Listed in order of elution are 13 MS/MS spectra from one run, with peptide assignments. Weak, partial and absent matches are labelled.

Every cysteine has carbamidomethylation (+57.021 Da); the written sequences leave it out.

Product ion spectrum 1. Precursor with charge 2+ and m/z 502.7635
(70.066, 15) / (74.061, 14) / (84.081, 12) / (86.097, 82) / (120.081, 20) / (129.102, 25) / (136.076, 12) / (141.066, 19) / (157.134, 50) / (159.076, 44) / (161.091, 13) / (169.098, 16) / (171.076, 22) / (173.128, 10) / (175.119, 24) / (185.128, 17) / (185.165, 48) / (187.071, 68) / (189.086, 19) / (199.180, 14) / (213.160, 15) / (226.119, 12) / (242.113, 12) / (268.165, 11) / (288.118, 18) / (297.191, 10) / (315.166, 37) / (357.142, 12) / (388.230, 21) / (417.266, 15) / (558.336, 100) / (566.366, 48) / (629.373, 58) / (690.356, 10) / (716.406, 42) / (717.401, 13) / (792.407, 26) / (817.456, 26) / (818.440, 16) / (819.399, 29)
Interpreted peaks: 175.119 is y1 +R | 388.230 is y3 +NV | 558.336 is y5 +GI | 629.373 is y6 +A | 716.406 is y7 +S | 817.456 is y8 +T | 187.071 is b2 +GE | 288.118 is b3 +T | 357.142 is b4-H2O | 159.076 is a2 | 161.091 is int TS-CO | 171.076 is int TS-H2O | 189.086 is int TS | 74.061 is imm(T) | 86.097 is imm(L/I)
Potential peptides:
1. GETSAGINVR as its M+1 isotope: near certain
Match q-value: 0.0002
Neutral mass: 1003.512 Da (M+1 peak)

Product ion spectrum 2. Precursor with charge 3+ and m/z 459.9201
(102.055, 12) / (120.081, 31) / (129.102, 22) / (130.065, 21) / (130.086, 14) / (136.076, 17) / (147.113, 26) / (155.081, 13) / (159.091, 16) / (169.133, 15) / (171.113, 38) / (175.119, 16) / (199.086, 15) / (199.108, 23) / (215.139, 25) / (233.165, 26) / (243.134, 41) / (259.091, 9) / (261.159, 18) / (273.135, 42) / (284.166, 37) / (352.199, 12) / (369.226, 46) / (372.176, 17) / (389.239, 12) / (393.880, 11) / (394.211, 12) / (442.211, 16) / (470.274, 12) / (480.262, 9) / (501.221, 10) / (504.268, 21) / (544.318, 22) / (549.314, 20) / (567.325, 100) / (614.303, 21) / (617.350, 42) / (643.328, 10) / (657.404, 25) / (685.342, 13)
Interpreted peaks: 175.119 is y1 +R | 369.226 is y3 +PP | 470.274 is y4 +T | 567.325 is y5 +P | 284.166 is y5²⁺ | 243.134 is b2 +LE | 614.303 is b5 +IEE | 352.199 is y3-NH3 | 549.314 is y5-H2O | 215.139 is a2 | 372.176 is int EIE | 501.221 is int EIEE | 102.055 is imm(E)
Potential peptides:
1. LEIEEPVPTPPR as its M+1 isotope: near certain
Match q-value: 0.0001
Neutral mass: 1376.738 Da (M+1 peak)

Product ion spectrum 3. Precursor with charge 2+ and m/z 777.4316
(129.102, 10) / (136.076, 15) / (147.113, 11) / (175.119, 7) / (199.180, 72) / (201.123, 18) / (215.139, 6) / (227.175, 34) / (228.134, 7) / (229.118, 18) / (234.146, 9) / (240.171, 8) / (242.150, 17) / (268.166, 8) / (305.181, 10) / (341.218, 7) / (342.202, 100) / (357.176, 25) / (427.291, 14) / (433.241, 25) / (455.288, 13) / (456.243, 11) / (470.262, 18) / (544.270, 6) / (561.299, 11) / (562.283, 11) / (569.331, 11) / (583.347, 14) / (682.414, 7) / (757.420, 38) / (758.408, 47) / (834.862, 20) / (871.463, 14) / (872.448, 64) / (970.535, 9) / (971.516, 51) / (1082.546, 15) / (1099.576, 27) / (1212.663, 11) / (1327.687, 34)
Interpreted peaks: 147.113 is y1 +K | 234.146 is y2 +S | 305.181 is y3 +A | 433.241 is y5 +GA | 561.299 is y6 +Q | 757.420 is y8 +PV | 872.448 is y9 +N(+0.98) | 971.516 is y10 +V | 1099.576 is y11 +Q | 1212.663 is y12 +L | 1327.687 is y13 +D | 227.175 is b2 +II | 342.202 is b3 +D | 455.288 is b4 +L | 583.347 is b5 +Q | 682.414 is b6 +V | 129.102 is y1-H2O | 544.270 is y6-NH3 | 1082.546 is y11-NH3 | 199.180 is a2 | 427.291 is a4 | 201.123 is int ID-CO | 228.134 is int QV | 229.118 is int ID | 242.150 is int LQ | 341.218 is int LQV | 357.176 is int DLQ | 456.243 is int DLQV | 470.262 is int IDLQ
Potential peptides:
1. IIDLQVN(+0.98)PVQGAASK: likely
2. IIDLQVNPVQ(+0.98)GAASK: long shot
Neutral mass: 1552.849 Da

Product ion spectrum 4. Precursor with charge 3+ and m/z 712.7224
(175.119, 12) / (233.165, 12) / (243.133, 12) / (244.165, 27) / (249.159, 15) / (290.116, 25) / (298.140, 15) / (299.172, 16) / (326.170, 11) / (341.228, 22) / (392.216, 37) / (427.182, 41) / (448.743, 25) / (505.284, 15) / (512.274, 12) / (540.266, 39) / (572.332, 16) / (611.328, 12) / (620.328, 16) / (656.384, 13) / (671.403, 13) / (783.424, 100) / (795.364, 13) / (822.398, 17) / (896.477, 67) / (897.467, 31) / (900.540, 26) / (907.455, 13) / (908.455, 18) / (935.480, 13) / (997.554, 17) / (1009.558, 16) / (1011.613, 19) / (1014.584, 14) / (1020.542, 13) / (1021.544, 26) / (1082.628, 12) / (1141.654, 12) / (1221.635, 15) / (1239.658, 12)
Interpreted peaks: 244.165 is y2 +PK | 783.424 is y7 | 392.216 is y7²⁺ | 997.554 is y9 +TL | 341.228 is b3 +ALR | 896.477 is b8 | 448.743 is b8²⁺ | 1009.558 is b9 +I | 505.284 is b9²⁺ | 1239.658 is b11 +ET | 620.328 is b11²⁺ | 1221.635 is b11-H2O | 611.328 is b11-H2O²⁺ | 243.133 is int IE | 298.140 is int PAE | 299.172 is int GQI | 427.182 is int PAEE | 540.266 is int PAEEI
Potential peptides:
1. ALRPWSGQIETLPAEEIPK as its M+1 isotope: very likely
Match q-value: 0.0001
Neutral mass: 2135.145 Da (M+1 peak)

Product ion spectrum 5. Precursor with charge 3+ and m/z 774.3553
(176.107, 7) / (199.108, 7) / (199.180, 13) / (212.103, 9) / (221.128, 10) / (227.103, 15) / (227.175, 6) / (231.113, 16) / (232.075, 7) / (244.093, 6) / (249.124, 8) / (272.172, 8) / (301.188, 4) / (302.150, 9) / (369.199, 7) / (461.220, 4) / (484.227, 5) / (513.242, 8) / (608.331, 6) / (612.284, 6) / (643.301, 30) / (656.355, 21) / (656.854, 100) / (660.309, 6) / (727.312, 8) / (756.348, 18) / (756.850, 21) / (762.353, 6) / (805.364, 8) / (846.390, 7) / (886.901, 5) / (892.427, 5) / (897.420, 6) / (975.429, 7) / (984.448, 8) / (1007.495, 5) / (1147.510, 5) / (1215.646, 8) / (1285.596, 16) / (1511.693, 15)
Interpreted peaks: 513.242 is y4 | 660.309 is y5 +F | 846.390 is y6 +W | 975.429 is y7 +E | 1285.596 is y10 +PNV | 643.301 is y10²⁺ | 1511.693 is y12 +PE | 756.348 is y12²⁺ | 249.124 is b2 +FT | 231.113 is b2-H2O | 302.150 is b3-H2O | 221.128 is a2 | 756.850 is y12²⁺ M+1
Potential peptides:
1. FTACASGIPEPNVEWFHNDK as its M+2 isotope: very likely
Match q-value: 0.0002
Neutral mass: 2320.044 Da (M+2 peak)

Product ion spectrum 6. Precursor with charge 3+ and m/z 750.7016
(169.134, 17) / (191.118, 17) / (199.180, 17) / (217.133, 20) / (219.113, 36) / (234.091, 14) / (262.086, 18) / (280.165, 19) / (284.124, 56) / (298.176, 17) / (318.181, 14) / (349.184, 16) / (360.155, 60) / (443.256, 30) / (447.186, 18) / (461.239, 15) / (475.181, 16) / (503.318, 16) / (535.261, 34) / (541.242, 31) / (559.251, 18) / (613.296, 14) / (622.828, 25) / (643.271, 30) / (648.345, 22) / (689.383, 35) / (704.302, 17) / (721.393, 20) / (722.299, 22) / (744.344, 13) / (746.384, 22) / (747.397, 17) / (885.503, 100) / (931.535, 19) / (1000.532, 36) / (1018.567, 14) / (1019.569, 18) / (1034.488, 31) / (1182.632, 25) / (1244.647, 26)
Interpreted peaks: 503.318 is y5 | 689.383 is y7 +AD | 885.503 is y9 +PV | 443.256 is y9²⁺ | 1000.532 is y10 +D | 1244.647 is y12 +PF | 622.828 is y12²⁺ | 262.086 is b2 +CT | 559.251 is b5 +PTV | 541.242 is b5-H2O | 704.302 is b6-H2O | 234.091 is a2 | 280.165 is int PTV-H2O | 284.124 is int PAD | 298.176 is int PTV | 360.155 is int DPF | 447.186 is int YPAD | 461.239 is int PTVY | 475.181 is int DPFD | 643.271 is int PADPFD
Potential peptides:
1. CTPTVYPADPFDPVADAATLK as its M+1 isotope: very likely
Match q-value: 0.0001
Neutral mass: 2249.083 Da (M+1 peak)

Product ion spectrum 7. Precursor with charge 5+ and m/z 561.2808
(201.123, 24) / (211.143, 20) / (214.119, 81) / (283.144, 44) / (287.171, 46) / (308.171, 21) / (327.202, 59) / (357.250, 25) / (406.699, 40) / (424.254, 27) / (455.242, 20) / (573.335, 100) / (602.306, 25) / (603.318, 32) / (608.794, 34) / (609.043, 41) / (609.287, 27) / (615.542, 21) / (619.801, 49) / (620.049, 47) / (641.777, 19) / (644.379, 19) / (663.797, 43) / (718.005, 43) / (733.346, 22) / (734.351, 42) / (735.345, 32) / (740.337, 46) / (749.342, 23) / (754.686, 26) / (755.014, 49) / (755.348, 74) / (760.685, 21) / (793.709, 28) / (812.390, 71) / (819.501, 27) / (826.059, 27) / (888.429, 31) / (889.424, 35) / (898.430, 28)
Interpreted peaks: 357.250 is y3 +PLK | 644.379 is y5 +WT | 663.797 is y10²⁺ | 718.005 is y18³⁺ | 760.685 is y19³⁺ +Q | 793.709 is y20³⁺ +V | 826.059 is y21³⁺ +P | 214.119 is b2 +NV | 327.202 is b3 +L | 424.254 is b4 +P | 740.337 is y12-NH3²⁺ | 889.424 is y15-NH3²⁺ | 308.171 is int HGI
Potential peptides:
1. NVLPVQGYHGIQGLWDTQNWTPLK + a potassium ion in place of a proton (+37.956 Da) (site open): toss-up
Neutral mass: 2801.368 Da

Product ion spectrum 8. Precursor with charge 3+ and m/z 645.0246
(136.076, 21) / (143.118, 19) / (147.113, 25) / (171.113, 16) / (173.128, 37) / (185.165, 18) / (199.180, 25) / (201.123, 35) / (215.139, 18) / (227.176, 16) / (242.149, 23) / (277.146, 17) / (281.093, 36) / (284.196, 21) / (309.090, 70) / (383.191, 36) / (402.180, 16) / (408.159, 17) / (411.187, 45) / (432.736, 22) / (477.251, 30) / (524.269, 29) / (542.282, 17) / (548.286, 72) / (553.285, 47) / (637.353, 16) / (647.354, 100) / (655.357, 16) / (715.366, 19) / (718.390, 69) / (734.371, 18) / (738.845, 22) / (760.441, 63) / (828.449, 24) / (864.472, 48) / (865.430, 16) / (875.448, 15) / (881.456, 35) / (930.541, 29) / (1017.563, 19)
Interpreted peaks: 147.113 is y1 +K | 477.251 is y4 +CAV | 548.286 is y5 +A | 647.354 is y6 +V | 760.441 is y7 +L | 930.541 is y9 +GL | 1017.563 is y10 +S | 542.282 is b5 | 655.357 is b6 +I | 411.187 is b4-H2O | 524.269 is b5-H2O | 637.353 is b6-H2O | 284.196 is int GLL | 402.180 is int VACA
Potential peptides:
1. EEGLLIGTTSGLLVACAVK as its M+2 isotope: near certain
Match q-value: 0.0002
Neutral mass: 1932.052 Da (M+2 peak)

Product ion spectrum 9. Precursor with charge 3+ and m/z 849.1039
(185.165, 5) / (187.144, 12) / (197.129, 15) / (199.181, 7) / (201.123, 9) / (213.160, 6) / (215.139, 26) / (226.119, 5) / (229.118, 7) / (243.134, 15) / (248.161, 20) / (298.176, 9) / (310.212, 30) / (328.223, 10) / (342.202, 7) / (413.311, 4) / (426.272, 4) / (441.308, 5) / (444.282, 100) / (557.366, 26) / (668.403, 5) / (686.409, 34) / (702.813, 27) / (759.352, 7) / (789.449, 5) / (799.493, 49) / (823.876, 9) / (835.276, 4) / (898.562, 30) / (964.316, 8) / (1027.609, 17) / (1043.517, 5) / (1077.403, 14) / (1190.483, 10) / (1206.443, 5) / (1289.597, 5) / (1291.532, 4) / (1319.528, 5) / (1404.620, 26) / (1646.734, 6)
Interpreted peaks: 248.161 is y2 +TK | 444.282 is y4 +PV | 557.366 is y5 +I | 686.409 is y6 +E | 799.493 is y7 +L | 898.562 is y8 +V | 1027.609 is y9 +E | 215.139 is b2 +IT | 328.223 is b3 +I | 441.308 is b4 +I | 1043.517 is b9 | 1289.597 is b11 +MD | 1404.620 is b12 +D | 702.813 is b12²⁺ | 759.352 is b13²⁺ +L | 1646.734 is b14 +E | 823.876 is b14²⁺ | 426.272 is y4-H2O | 668.403 is y6-H2O | 197.129 is b2-H2O | 310.212 is b3-H2O | 187.144 is a2 | 413.311 is a4 | 185.165 is int VL-CO | 201.123 is int VT | 213.160 is int VL | 229.118 is int DL | 243.134 is int IE | 298.176 is int PVT | 342.202 is int LEV
Potential peptides:
1. ITIIEDKDDMDDLEVLEIPVTK as its M+1 isotope: near certain
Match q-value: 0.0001
Neutral mass: 2544.290 Da (M+1 peak)

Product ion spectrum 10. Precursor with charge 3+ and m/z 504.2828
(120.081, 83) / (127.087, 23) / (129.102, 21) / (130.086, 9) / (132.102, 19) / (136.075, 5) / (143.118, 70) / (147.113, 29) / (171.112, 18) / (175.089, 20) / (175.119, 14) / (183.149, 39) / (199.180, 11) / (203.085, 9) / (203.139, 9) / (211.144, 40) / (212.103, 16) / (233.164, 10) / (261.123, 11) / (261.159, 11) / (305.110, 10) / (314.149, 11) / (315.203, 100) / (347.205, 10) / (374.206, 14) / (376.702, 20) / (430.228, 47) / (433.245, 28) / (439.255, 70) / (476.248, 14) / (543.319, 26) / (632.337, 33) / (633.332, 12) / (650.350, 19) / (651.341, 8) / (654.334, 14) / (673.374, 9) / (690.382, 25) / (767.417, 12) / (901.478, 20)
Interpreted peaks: 147.113 is y1 +K | 315.203 is y3 +PA | 430.228 is y4 +D | 543.319 is y5 +I | 690.382 is y6 +F | 901.478 is y8 +PN | 171.112 is b2 +GL | 129.102 is y1-H2O | 130.086 is y1-NH3 | 143.118 is a2 | 183.149 is int LP-CO | 211.144 is int LP | 212.103 is int PN | 233.164 is int FI-CO | 261.159 is int FI | 439.255 is int PLID | 650.350 is int PLIDPN | 120.081 is imm(F)
Potential peptides:
1. GLPLIDPNFIDPAK as its M+1 isotope: near certain
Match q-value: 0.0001
Neutral mass: 1509.827 Da (M+1 peak)

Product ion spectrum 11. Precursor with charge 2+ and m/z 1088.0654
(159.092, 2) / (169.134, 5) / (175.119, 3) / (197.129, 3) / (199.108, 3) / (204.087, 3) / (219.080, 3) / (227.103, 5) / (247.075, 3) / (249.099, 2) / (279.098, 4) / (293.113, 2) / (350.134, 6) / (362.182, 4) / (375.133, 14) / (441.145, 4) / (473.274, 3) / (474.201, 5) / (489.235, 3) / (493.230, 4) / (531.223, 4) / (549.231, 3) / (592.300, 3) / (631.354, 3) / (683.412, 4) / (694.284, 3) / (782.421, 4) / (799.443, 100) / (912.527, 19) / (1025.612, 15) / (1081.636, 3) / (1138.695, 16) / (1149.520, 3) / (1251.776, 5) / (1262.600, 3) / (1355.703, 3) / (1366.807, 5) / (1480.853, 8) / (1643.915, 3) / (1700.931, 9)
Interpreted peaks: 175.119 is y1 +R | 631.354 is y6 | 799.443 is y8 +PA | 912.527 is y9 +I | 1025.612 is y10 +L | 1138.695 is y11 +L | 1251.776 is y12 +I | 1366.807 is y13 +D | 1480.853 is y14 +N | 1643.915 is y15 +Y | 1700.931 is y16 +G | 247.075 is b2 +DM | 375.133 is b3 +Q | 474.201 is b4 +V | 531.223 is b5 +G | 694.284 is b6 +Y | 1149.520 is b10 | 1262.600 is b11 +L | 782.421 is y8-NH3 | 219.080 is a2
Potential peptides:
1. DMQVGYNDILLIPAGATNIR as its M+1 isotope: near certain
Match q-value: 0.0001
Neutral mass: 2174.116 Da (M+1 peak)

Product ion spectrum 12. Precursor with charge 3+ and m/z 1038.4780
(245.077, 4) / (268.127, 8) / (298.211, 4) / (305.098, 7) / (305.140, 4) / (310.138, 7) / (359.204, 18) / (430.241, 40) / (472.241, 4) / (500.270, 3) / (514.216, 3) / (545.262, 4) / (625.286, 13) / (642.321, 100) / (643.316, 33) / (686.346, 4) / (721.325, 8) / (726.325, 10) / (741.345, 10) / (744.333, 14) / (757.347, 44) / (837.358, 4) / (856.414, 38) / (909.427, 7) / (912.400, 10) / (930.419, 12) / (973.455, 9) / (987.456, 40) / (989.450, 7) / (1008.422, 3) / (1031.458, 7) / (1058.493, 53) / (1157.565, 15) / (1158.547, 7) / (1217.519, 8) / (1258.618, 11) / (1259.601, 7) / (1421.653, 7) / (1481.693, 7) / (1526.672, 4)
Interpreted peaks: 359.204 is y3 +PSR | 430.241 is y4 +A | 545.262 is y5 +D | 642.321 is y6 +P | 757.347 is y7 +D | 856.414 is y8 +V | 987.456 is y9 +M | 1058.493 is y10 +A | 1157.565 is y11 +V | 1258.618 is y12 +T | 245.077 is b2 +DE | 744.333 is b7 | 930.419 is b8 +W | 1031.458 is b9 +T | 625.286 is b6-H2O | 726.325 is b7-H2O | 1526.672 is b14-H2O | 500.270 is int PSTLT | 686.346 is int PSTLTW
Potential peptides:
1. DEPSTLTWTADPETFYTVAMVDPDAPSR as its M+1 isotope: near certain
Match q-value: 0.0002
Neutral mass: 3112.412 Da (M+1 peak)

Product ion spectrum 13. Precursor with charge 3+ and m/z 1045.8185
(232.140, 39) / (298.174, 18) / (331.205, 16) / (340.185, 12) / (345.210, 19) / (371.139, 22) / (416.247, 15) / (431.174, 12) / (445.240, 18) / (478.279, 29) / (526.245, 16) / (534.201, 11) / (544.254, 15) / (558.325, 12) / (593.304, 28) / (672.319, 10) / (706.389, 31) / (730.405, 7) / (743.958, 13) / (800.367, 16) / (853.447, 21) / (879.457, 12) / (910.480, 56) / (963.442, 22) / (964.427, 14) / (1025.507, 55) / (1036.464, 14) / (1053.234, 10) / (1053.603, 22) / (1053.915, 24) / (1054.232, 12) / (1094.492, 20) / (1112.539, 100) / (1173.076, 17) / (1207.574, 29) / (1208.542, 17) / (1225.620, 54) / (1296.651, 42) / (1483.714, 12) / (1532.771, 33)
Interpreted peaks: 232.140 is y2 +GR | 331.205 is y3 +V | 478.279 is y4 +F | 593.304 is y5 +D | 706.389 is y6 +L | 853.447 is y7 +F | 910.480 is y8 +G | 1025.507 is y9 +D | 1112.539 is y10 +S | 1225.620 is y11 +L | 1296.651 is y12 +A | 964.427 is y18²⁺ | 431.174 is b4 | 544.254 is b5 +L | 672.319 is b6 +Q | 800.367 is b7 +Q | 963.442 is b8 +Y | 1094.492 is b9 +M | 1207.574 is b10 +I | 526.245 is b5-H2O
Potential peptides:
1. ATEELQQYMIGDEGSWALSDGFLDFVGR as its M+1 isotope: near certain
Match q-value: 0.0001
Neutral mass: 3134.434 Da (M+1 peak)

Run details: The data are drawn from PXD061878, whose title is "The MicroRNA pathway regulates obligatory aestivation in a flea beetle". Source organism: Psylliodes chrysocephalus. Experimental condition: material: whole body, adult females (pool of 4). Cleaved with trypsin. Tandem mass spectra were obtained on Q Exactive by means of HCD fragmentation.